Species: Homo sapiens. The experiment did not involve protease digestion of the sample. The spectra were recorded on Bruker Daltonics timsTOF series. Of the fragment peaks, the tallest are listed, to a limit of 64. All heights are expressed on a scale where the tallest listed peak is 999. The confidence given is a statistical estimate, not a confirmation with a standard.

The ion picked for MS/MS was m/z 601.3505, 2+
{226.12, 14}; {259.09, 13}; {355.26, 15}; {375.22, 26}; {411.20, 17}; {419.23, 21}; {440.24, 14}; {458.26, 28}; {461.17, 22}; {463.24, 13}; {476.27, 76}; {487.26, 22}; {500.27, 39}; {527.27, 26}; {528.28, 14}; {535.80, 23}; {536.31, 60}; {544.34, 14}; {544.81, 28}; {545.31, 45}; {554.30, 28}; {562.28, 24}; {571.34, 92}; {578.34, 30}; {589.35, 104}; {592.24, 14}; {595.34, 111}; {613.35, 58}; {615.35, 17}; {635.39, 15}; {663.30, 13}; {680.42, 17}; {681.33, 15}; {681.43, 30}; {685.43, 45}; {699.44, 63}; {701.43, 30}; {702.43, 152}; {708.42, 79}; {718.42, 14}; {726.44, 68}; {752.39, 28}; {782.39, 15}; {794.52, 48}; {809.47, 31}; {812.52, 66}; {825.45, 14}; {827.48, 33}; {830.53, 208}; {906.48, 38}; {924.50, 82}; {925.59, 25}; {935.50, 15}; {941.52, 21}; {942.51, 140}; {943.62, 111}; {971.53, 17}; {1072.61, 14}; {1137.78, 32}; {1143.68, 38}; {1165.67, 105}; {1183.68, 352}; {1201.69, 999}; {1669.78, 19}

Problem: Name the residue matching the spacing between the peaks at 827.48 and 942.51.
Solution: The gap is 115.03, which matches aspartate (D), residue mass 115.03.

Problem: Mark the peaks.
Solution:
mz,ion
375.22,y(3)
476.27,y(4)
589.35,y(5)
702.43,y(6)
830.53,y(7)
943.62,y(8)
259.09,b(2)
500.27,b(4)
613.35,b(5)
726.44,b(6)
827.48,b(7)
942.51,b(8)
535.80,b(9)++
458.26,y(4)-H2O
571.34,y(5)-H2O
812.52,y(7)-H2O
925.59,y(8)-H2O
595.34,b(5)-H2O
708.42,b(6)-H2O
809.47,b(7)-H2O
924.50,b(8)-H2O
463.24,b(8)-NH3++
1201.69,precursor

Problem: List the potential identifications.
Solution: EEIKILTDKL
Posterior probability: 99%
Next best: n/a

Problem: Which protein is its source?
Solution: Tropomyosin alpha-3 chain (TPM3, P06753), residues 224 to 233.

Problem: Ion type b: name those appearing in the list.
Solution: b2, b4, b5, b6, b7, b8 and b9.

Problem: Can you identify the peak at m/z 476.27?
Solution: At m/z 476.27 the ion is y(4), which denotes the last 4 residues (TDKL), charge 1+.